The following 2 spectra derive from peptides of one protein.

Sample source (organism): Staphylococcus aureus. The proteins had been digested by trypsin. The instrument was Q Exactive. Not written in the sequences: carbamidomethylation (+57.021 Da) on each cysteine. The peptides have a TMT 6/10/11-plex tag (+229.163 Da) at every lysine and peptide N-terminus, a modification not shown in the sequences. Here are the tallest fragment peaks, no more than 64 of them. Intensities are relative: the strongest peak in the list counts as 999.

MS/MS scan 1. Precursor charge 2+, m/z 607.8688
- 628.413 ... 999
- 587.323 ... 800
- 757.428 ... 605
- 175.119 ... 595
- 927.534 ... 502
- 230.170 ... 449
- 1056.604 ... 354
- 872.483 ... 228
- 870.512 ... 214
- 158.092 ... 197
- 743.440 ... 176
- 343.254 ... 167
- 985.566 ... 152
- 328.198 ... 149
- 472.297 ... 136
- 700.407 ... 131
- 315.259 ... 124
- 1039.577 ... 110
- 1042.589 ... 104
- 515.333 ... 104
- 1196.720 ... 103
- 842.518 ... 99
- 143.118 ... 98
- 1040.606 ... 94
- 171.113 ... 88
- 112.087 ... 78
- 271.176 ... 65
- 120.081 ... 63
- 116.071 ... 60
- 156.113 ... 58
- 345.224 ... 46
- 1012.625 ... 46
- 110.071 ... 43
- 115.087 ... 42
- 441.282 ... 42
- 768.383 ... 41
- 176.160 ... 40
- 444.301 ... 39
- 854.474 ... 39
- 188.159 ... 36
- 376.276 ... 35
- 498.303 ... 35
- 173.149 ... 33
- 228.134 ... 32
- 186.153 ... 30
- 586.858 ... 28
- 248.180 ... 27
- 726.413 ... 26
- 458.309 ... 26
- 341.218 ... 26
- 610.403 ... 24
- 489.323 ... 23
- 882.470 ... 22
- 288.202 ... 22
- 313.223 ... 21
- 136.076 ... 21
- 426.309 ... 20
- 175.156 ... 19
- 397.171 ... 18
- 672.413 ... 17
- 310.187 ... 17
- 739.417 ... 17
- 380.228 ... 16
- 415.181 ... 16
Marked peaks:
  175.12 y1
  288.20 y2
  345.22 y3
  458.31 y4
  515.33 y5
  628.41 y6
  743.44 y7
  872.48 y8
  343.25 b1
  472.30 b2
  587.32 b3
  700.41 b4
  757.43 b5
  870.51 b6
  927.53 b7
  158.09 y1-17
  271.18 y2-17
  328.20 y3-17
  441.28 y4-17
  498.30 y5-17
  726.41 y7-17
  854.47 y8-18
  739.42 b5-18
  315.26 a1
  444.30 a2
  672.41 a4
  842.52 a6
  143.12 internal LG-28
  171.11 internal LG
  228.13 internal GLG
  341.22 internal LGLG
  415.18 internal EDLG
  112.09 imm. R-17
  230.17 whole tag
Proposed peptide: LEDLGLGLR (99%)

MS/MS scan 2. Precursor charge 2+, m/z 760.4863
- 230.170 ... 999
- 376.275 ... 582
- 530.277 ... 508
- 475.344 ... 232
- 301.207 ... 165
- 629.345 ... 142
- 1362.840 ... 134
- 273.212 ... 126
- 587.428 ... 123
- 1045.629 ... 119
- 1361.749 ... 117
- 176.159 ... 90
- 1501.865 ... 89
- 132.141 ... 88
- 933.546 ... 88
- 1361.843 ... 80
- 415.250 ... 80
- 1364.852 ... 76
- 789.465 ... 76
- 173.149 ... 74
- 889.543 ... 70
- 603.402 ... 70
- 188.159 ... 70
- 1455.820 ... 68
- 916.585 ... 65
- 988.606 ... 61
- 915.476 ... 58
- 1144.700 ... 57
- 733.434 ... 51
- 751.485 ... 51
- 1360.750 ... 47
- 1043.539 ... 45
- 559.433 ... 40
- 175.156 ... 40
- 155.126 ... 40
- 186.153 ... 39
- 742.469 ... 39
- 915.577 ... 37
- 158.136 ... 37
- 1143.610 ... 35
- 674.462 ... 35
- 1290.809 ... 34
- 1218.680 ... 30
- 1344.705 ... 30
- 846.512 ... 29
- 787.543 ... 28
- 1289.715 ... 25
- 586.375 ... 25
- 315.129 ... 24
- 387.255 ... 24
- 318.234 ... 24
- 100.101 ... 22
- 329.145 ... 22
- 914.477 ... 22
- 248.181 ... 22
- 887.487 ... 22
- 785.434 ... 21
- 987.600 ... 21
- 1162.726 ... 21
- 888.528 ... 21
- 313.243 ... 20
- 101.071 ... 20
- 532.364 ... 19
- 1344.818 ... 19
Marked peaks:
  376.28 y1
  475.34 y2
  733.43 y4
  846.51 y5
  933.55 y6
  587.43 b1
  674.46 b2
  787.54 b3
  916.59 b4
  1045.63 b5
  1144.70 b6
  586.38 y3-18
  415.25 y5-17^2
  559.43 a1
  751.49 prec-18^2
  230.17 whole tag
Proposed peptide: KSLEEVK (99%)

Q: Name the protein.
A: DNA-directed RNA polymerase subunit alpha (rpoA, P66705).

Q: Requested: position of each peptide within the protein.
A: KSLEEVK (294-300), LEDLGLGLR (303-311).

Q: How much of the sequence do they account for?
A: Together they cover 16 out of 314 residues (5%).